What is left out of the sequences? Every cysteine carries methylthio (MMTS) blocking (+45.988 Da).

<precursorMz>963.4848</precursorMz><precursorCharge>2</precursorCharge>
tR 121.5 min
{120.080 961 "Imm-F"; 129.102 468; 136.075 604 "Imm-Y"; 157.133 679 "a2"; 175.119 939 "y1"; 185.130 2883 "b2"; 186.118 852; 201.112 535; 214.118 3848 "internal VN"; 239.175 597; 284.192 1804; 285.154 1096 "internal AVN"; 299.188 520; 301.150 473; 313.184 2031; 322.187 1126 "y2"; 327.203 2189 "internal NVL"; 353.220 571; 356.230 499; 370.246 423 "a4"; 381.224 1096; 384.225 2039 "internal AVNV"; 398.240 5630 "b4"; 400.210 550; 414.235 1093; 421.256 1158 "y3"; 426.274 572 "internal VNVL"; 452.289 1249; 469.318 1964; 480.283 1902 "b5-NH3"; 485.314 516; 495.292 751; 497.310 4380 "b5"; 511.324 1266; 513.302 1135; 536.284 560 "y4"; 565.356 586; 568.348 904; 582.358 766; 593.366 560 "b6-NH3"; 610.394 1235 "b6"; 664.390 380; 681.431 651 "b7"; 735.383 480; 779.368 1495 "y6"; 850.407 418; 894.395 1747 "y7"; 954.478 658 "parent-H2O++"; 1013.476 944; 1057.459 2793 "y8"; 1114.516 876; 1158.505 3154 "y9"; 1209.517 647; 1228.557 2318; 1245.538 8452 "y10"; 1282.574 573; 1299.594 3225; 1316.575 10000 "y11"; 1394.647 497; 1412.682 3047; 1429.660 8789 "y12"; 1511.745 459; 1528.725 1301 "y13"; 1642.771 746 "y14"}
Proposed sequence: LAVNVLASTYDNEDVFR
Estimated probability: 99%
Share of listed intensity explained: 68% | Cleavages seen: 14 of 16 | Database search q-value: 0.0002 | Protein: GLOBIN domain-containing protein (HPBE_LOCUS7986, A0A183FL83) | Protein positions: 63-79 | Stretches of unproven order: L1-A2, N12-E13

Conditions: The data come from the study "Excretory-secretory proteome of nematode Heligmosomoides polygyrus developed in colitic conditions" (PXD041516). Sample origin: Heligmosomoides polygyrus bakeri. The sample: material: excretory-secretory products; time: L4 stage (6 days post infection). The peptides come from proteins digested with trypsin. These spectra were measured on LTQ Orbitrap Elite.